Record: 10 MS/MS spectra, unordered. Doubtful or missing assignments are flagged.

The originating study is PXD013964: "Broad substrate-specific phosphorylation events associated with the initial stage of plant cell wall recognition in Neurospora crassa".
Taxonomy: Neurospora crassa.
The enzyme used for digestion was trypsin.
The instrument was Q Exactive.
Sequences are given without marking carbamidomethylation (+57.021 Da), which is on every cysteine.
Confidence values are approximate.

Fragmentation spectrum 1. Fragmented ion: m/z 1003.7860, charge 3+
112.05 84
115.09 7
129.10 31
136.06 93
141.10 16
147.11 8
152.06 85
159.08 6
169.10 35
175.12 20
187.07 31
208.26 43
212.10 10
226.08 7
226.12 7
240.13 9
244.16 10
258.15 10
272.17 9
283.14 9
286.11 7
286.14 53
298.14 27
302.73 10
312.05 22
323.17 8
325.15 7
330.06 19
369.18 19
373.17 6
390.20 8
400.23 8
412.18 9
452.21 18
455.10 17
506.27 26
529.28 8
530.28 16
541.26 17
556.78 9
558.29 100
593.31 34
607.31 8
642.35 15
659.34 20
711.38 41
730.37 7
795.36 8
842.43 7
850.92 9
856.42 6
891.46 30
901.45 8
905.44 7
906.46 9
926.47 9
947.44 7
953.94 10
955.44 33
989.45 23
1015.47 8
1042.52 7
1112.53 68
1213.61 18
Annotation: 558.29 y5; 1112.53 y11; 711.38 b6-H3PO4; 129.10 y1-H2O; 298.14 int PAE; 989.45 b8-H2O; 659.34 y6; 369.18 int PAEA; 541.26 y5-NH3; 642.35 b5; 258.15 y2-H2O; 412.18 int PANE; 240.13 int PAA; 283.14 int PAN; 556.78 y11++; 390.20 y3; 400.23 b3; 147.11 y1; 1015.47 y10; 901.45 y9; 529.28 b4; 730.37 y7; 373.17 y3-NH3
Proposed peptide: KRDELS[Phospho]PTPAAT[Phospho]PAEATPNGNATPANEK at M+1 - 50% or KRDELS[Phospho]PT[Phospho]PAATPAEATPNGNATPANEK at M+1 - 25% or KRDELS[Phospho]PTPAATPAEAT[Phospho]PNGNATPANEK at M+1 - 10% or anything else - 15%
The fragments leave the site open.
Protein: Bromo domain-containing protein (NCU09482, Q7SC01)
Measured neutral mass: 3008.336 Da (M+1 peak)

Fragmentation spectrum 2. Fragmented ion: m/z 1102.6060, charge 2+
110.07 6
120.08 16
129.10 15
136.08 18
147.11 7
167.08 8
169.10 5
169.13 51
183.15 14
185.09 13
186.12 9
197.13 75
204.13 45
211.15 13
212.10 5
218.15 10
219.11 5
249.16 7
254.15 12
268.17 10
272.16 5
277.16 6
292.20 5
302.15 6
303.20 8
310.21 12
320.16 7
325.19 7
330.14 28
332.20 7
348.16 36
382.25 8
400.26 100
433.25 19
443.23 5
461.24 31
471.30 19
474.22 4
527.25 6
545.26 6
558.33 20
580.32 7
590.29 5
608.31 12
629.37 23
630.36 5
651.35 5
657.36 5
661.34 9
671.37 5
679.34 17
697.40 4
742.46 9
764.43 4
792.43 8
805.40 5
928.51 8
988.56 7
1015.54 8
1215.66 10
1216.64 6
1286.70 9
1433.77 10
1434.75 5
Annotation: 400.26 y4; 197.13 b2; 169.13 a2; 204.13 y2; 348.16 int PSY; 461.24 int IPSY; 330.14 int PSY-H2O; 629.37 y7; 558.33 y6; 471.30 y5; 136.08 Imm-Y; 679.34 int PSYLFA; 120.08 Imm-F; 129.10 y1-H2O; 183.15 int PI-CO; 211.15 int PI; 185.09 int PS; 310.21 b3; 254.15 int PVG; 608.31 int PSYLF; 1215.66 y13; 1433.77 y15; 268.17 int APV; 186.12 y2-H2O; 1286.70 y14; 742.46 y8; 1015.54 y11; 303.20 y3; 167.08 int PS-H2O; 928.51 y10; 382.25 y4-H2O; 147.11 y1; 249.16 int YL-CO; 988.56 b9; 332.20 int LFA; 325.19 int APVG; 277.16 int YL; 169.10 int AP; 292.20 b3-H2O; 272.16 int ALS; 219.11 int FA; 657.36 b6
Proposed peptide: VPIPSYLFALSSGEIASAPVGK at M+1 - 99%
Molecular formula: C103H163N23O30
Explained intensity: 84%
Bond coverage: 16 of 21
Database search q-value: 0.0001
Protein: Leucine aminopeptidase 2 (ara-1, Q7S785)
Measured neutral mass: 2203.197 Da (M+1 peak)

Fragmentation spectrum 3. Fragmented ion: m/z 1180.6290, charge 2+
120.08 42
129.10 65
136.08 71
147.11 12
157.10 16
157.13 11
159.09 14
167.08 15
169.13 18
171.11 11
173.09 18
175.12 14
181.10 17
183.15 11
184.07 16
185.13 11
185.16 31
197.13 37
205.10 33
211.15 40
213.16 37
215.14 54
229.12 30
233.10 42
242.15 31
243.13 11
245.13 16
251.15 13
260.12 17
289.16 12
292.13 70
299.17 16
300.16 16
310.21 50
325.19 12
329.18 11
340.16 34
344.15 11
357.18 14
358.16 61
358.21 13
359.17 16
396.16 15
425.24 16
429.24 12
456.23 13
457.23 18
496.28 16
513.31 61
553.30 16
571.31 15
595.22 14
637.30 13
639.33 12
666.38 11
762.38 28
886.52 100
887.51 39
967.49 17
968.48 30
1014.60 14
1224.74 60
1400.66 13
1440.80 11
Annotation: 886.52 y8; 136.08 Imm-Y; 358.16 b3; 513.31 y5; 1224.74 y11; 215.14 a2; 120.08 Imm-F; 242.15 int AIG; 457.23 b4; 496.28 y5-NH3; 175.12 y1; 1014.60 y9; 429.24 a4; 1440.80 y13; 243.13 b2; 344.15 int EDV
Proposed peptide: IEDVLDSFSEPIKPYLPAIGR at M+1 - 90%
Molecular formula: C109H171N25O33
Explained intensity: 36%
Bond coverage: 9 of 20
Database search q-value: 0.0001
Protein: COPII-coated vesicle protein SurF4/Erv29 (NCU03319, Q7SEM5)
Measured neutral mass: 2359.243 Da (M+1 peak)

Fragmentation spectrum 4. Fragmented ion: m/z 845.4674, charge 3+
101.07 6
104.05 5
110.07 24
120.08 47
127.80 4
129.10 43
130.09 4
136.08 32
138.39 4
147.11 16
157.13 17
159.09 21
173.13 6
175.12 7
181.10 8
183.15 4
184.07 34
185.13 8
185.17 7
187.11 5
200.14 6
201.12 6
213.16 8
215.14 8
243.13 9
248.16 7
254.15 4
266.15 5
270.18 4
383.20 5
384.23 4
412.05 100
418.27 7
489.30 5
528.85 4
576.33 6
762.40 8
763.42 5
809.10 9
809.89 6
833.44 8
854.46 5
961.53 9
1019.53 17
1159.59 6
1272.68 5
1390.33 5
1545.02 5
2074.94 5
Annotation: 129.10 y1-H2O; 136.08 Imm-Y; 159.09 Imm-W; 1019.53 y9; 147.11 y1; 961.53 b9; 181.10 b3-H2O++; 833.44 y8; 418.27 y4; 248.16 y2; 201.12 y4-NH3++; 576.33 y6; 266.15 b5-H2O++; 489.30 y5; 130.09 y1-NH3
Proposed peptide: KYSGILDALPTLLEWAWSAGITK at M+1 - 90%
Molecular formula: C120H185N27O33
Explained intensity: 33%
Bond coverage: 8 of 22
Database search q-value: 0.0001
Protein: N-acetylglucosaminylphosphatidylinositol deacetylase (NCU09510, Q7S1Q5)
Measured neutral mass: 2533.380 Da (M+1 peak)

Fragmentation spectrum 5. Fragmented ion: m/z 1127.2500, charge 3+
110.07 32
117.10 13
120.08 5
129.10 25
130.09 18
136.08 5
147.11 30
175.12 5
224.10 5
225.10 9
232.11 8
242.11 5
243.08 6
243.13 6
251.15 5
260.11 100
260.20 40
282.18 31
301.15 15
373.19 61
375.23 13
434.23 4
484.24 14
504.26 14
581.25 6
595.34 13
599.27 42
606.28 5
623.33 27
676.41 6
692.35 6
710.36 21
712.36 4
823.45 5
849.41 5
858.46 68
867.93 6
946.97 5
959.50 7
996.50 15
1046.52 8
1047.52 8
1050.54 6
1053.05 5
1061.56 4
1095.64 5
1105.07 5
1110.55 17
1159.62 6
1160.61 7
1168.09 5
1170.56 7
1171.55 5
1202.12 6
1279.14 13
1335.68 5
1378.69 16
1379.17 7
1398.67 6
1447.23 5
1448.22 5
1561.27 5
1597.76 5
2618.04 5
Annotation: 260.11 b2; 858.46 y8; 373.19 b3; 599.27 int PGSLED; 260.20 y2; 110.07 Imm-H; 147.11 y1; 623.33 b5; 129.10 y1-H2O; 710.36 b6; 130.09 y1-NH3; 1110.55 b20++; 1378.69 y26++; 996.50 b18++; 504.26 y4; 375.23 y3; 225.10 int HS; 1047.52 y10 iso1; 1046.52 y10; 232.11 a2; 1160.61 y22-H2O++; 959.50 y9; 1170.56 b10; 1202.12 b22-NH3++; 243.13 int LE; 692.35 b6-H2O; 1159.62 y11; 1053.05 b19++; 823.45 b7; 242.11 int SPG; 1447.23 y27++; 251.15 int IH; 946.97 b17++; 224.10 int SPG-H2O; 1105.07 y21++; 1061.56 y20++
Proposed peptide: VCIIHSLSMESPGREPVVIDLSTPGSLEDLK at M+1 - 99%
Molecular formula: C146H244N38O49S2
Explained intensity: 75%
Bond coverage: 19 of 30
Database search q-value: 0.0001
Protein: Rho GDP-dissociation inhibitor (rdi-1, Q7RVX7)
Measured neutral mass: 3378.728 Da (M+1 peak)

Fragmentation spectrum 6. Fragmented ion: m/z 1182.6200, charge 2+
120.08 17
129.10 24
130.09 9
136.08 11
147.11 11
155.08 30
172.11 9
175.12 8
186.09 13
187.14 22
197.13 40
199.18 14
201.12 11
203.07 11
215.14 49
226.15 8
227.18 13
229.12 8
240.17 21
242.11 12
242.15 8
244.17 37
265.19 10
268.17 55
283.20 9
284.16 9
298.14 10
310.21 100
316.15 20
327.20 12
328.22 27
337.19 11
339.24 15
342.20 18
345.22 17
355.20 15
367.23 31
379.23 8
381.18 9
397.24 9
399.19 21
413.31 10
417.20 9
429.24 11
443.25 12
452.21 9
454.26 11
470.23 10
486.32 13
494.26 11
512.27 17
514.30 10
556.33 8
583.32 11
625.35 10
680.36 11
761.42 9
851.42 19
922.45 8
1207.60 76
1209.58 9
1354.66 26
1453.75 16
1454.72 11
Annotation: 310.21 b3-H2O; 1207.60 y12; 268.17 int PGI; 215.14 b2; 197.13 b2-H2O; 244.17 y2; 367.23 int PGIV; 155.08 int PG; 328.22 b3; 1354.66 y13; 129.10 y1-H2O; 187.14 a2; 316.15 int LDS; 851.42 y8; 342.20 int LLD; 120.08 Imm-F; 345.22 y3; 1453.75 y14; 355.20 int SPGI; 199.18 int LL-CO; 227.18 int LL; 327.20 y3-H2O; 443.25 int TLLD; 242.11 int SPG; 429.24 int LLDS; 201.12 int LD-CO; 680.36 y6; 203.07 int DS; 147.11 y1; 514.30 int PGIVF; 298.14 int LDS-H2O; 625.35 b6-H2O; 130.09 y1-NH3; 229.12 int LD; 226.15 y2-H2O; 922.45 y9; 556.33 b5
Proposed peptide: LTLLDSPGIVFPSTAGNSTFTPK at M+1 - 99%
Molecular formula: C108H171N25O34
Explained intensity: 73%
Bond coverage: 12 of 22
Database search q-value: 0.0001
Protein: GTP-binding protein (NCU03066, Q7SCS5)
Measured neutral mass: 2363.225 Da (M+1 peak)

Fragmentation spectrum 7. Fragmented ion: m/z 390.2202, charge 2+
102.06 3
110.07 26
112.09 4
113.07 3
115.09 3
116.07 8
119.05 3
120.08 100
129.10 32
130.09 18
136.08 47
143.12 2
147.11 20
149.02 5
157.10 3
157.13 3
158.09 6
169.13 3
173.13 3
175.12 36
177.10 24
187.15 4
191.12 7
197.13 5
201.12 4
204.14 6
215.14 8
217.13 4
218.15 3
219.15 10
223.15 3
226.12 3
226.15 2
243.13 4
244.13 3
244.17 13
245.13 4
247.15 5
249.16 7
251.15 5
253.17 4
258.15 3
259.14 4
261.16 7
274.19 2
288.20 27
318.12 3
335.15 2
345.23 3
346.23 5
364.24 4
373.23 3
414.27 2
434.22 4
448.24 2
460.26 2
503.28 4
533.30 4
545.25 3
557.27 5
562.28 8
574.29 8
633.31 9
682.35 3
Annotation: none made
Proposed peptide: unassigned
Measured neutral mass: 778.426 Da

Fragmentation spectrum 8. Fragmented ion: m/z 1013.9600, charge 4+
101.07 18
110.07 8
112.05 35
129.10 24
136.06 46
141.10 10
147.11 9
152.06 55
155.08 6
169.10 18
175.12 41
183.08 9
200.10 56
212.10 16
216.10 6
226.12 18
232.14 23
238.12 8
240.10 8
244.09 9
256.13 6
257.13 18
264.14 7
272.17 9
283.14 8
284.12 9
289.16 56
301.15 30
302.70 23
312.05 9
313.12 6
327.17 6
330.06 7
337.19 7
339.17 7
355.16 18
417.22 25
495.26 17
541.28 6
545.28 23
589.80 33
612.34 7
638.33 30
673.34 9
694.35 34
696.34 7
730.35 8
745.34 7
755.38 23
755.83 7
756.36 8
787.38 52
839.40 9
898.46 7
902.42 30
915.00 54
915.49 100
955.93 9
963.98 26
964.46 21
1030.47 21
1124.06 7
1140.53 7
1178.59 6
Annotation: 289.16 y3; 200.10 b2; 787.38 y8; 175.12 y1; 301.15 b3; 902.42 y9; 417.22 y4; 545.28 y5; 232.14 y2; 1030.47 y10; 226.12 int PAG; 101.07 Imm-Q; 355.16 int PAGE; 183.08 b2-NH3; 284.12 b3-NH3; 673.34 y6; 238.12 int PAS-H2O; 283.14 b3-H2O; 216.10 int ASG; 256.13 int PAS; 327.17 int QTP
Proposed peptide: AQTPASGATDRT[Phospho]PTAVTPAGELNESSSSQQQDGGQQQGGR at M+2 - 30% or AQTPAS[Phospho]GATDRTPTAVTPAGELNESSSSQQQDGGQQQGGR at M+2 - 20% or AQTPASGATDRTPTAVT[Phospho]PAGELNESSSSQQQDGGQQQGGR at M+2 - 15% or AQTPASGAT[Phospho]DRTPTAVTPAGELNESSSSQQQDGGQQQGGR at M+2 - 10% or anything else - 25%
The fragments leave the site open.
Measured neutral mass: 4051.811 Da (M+2 peak)

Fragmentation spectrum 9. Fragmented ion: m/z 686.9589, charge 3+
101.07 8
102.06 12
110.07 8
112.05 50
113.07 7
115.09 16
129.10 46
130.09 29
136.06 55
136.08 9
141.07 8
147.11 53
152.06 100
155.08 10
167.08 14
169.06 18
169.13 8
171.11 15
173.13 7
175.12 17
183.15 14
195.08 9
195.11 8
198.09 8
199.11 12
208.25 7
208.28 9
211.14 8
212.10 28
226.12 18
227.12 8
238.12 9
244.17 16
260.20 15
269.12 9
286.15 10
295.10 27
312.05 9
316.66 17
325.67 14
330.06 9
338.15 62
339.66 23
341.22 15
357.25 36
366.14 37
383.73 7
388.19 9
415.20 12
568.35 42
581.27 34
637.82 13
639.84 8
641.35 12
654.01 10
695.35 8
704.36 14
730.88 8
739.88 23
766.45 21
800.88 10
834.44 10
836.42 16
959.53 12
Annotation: 147.11 y1; 129.10 y1-H2O; 568.35 y5; 357.25 y3; 130.09 y1-NH3; 739.88 y14-H3PO4++; 766.45 y7; 169.06 b2-H2O; 260.20 y2; 704.36 y13-H3PO4++; 102.06 a1; 639.84 y12-H3PO4++; 383.73 y7++
Proposed peptide: EGGS[Phospho]AAESREGT[Phospho]PTPNPLK at M+1 - 60% or EGGS[Phospho]AAES[Phospho]REGTPTPNPLK at M+1 - 25% or anything else - 15%
The fragments leave the site open.
Protein: Nucleoporin Nup159/Nup146 N-terminal domain-containing protein (NCU08604, Q7SDF8)
Measured neutral mass: 2057.855 Da (M+1 peak)

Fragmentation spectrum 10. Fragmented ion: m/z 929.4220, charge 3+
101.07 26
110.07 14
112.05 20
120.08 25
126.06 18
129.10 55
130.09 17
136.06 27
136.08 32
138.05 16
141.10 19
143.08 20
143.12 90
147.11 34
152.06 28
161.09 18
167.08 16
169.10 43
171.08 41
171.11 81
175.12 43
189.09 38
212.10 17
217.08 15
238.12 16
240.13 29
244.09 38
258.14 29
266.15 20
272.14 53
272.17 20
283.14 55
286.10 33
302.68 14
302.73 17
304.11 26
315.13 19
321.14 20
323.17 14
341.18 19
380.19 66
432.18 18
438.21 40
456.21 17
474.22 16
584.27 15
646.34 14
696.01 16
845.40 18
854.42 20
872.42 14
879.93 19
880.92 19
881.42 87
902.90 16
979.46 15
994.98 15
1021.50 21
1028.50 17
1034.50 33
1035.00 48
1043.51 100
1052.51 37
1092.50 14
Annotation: 1043.51 y20-H3PO4++; 143.12 a2; 171.11 b2; 380.19 int PPAN; 283.14 int PAN; 129.10 y1-H2O; 147.11 y1; 286.10 int STD-H2O; 240.13 b3-H2O; 258.14 b3; 101.07 Imm-Q; 304.11 int STD; 120.08 Imm-F; 266.15 int PPA; 341.18 b4-H2O; 456.21 b5-H2O; 130.09 y1-NH3; 474.22 b5; 902.90 y16++; 584.27 b6-H2O; 994.98 y19-H3PO4++; 646.34 y6; 1092.50 y20++; 323.17 int QPP
Proposed peptide: AVSTDQPPANPMFATS[Phospho]NSSRPTTAEK at M+1 - 30% or AVSTDQPPANPMFATSNSS[Phospho]RPTTAEK at M+1 - 20% or AVSTDQPPANPMFAT[Phospho]SNSSRPTTAEK at M+1 - 15% or AVSTDQPPANPMFATSNS[Phospho]SRPTTAEK at M+1 - 15% or anything else - 20%
The fragments leave the site open.
Protein: Uncharacterized protein (NCU04268, Q1K7I0)
Measured neutral mass: 2785.244 Da (M+1 peak)